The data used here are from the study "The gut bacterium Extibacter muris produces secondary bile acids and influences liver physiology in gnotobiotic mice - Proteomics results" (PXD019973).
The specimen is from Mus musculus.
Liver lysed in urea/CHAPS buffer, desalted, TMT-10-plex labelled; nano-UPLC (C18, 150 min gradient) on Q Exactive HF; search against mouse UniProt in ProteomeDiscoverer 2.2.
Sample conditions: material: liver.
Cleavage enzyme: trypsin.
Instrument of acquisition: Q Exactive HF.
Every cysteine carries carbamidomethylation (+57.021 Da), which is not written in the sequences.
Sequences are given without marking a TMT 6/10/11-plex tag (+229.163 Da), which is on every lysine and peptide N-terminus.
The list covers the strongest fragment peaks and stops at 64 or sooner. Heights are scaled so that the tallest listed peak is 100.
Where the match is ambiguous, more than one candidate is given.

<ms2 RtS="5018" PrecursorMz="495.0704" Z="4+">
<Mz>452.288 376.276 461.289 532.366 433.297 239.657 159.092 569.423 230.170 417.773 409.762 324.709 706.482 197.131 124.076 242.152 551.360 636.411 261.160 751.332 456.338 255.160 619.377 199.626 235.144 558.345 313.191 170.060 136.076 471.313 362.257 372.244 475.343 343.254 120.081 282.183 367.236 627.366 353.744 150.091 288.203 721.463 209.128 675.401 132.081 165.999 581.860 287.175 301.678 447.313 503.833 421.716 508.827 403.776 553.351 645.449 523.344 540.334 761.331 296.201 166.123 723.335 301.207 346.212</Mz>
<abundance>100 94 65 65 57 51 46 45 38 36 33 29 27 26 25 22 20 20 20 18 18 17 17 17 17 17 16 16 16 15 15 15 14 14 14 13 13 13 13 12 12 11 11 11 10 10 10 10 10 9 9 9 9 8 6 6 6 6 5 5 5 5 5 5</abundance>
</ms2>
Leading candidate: LLIHQSLAGGIIGVK
Assignment confidence: very strong
Lower-ranked matches: none close
Mods: only the fixed ones; Precursor mass error: -1.4 ppm; Share of listed intensity explained: 42%; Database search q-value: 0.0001; From protein: Heterogeneous nuclear ribonucleoprotein K (Hnrnpk, P61979); Position in protein: 149-163
Marked peaks: {"452.288": "b(6)-H2O++", "376.276": "y(1)+", "461.289": "b(6)++", "532.366": "y(3)+", "569.423": "b(3)+", "230.170": "whole tag", "417.773": "b(5)++", "706.482": "b(4)+", "456.338": "b(2)+", "475.343": "y(2)+", "343.254": "b(1)+", "353.744": "b(4)++", "581.860": "b(9)++", "508.827": "b(7)-H2O++", "553.351": "b(8)++", "645.449": "y(4)+"}